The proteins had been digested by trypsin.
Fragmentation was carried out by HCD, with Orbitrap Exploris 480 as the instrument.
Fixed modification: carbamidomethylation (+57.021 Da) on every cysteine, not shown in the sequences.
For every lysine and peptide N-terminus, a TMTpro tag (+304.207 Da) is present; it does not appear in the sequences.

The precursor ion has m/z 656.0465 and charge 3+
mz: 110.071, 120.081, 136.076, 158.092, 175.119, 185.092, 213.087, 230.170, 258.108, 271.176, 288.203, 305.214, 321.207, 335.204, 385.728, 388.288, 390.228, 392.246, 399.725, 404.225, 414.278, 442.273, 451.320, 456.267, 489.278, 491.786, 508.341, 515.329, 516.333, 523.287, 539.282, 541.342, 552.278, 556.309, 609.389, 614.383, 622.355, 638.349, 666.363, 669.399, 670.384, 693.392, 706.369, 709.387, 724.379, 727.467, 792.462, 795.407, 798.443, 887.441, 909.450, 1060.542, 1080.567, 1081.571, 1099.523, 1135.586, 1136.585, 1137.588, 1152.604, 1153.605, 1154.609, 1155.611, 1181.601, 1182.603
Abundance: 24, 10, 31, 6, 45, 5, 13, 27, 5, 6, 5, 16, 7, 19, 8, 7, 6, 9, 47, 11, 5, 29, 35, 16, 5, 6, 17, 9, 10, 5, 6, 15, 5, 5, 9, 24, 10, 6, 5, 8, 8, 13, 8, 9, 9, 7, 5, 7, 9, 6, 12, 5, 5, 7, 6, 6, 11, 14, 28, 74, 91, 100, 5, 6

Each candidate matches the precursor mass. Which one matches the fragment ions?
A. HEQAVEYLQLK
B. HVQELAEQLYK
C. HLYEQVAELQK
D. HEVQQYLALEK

Pick B, HVQELAEQLYK.

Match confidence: near certain
Explained peaks:
- y1, 451.320
- y2, 614.383
- y3, 727.467
- b1, 442.273
- b2, 541.342
- b2(2+), 271.176
- b3, 669.399
- b3(2+), 335.204
- b4, 798.443
- b4(2+), 399.725
- b5(2+), 456.267
- b6(2+), 491.786
- b7(2+), 556.309
- a1, 414.278
- immonium H, 110.071
- immonium Y, 136.076
- tag ion, 305.214